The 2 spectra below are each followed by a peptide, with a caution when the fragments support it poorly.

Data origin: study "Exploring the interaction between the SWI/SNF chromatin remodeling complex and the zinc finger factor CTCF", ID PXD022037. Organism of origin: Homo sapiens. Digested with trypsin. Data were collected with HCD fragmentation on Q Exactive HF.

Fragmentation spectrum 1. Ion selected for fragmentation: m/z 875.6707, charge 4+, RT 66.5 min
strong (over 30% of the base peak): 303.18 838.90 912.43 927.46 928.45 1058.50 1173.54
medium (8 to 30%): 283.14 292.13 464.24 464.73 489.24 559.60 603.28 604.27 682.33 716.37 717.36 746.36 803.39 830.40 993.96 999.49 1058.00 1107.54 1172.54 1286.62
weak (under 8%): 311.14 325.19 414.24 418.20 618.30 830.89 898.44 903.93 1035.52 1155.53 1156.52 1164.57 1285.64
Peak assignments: -
Rank 1: not identified

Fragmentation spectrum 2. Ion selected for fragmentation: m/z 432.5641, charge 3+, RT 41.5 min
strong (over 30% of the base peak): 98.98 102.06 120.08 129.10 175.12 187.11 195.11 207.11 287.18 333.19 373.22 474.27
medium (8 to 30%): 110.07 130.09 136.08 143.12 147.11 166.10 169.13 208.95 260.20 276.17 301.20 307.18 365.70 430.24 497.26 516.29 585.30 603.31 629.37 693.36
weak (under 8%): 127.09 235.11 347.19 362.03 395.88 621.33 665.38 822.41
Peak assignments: 175.12 = y1, 276.17 = y2, 373.22 = y3, 187.11 = y3^2, 474.27 = b4, 822.41 = b7, 129.10 = a1, 207.11 = int(FS-CO), 235.11 = int(FS), 120.08 = Imm-F
Rank 1: [Carbamidomethyl]-VAVFFSNTPTR
Confidence: 65%
Other possibilities: other (35%)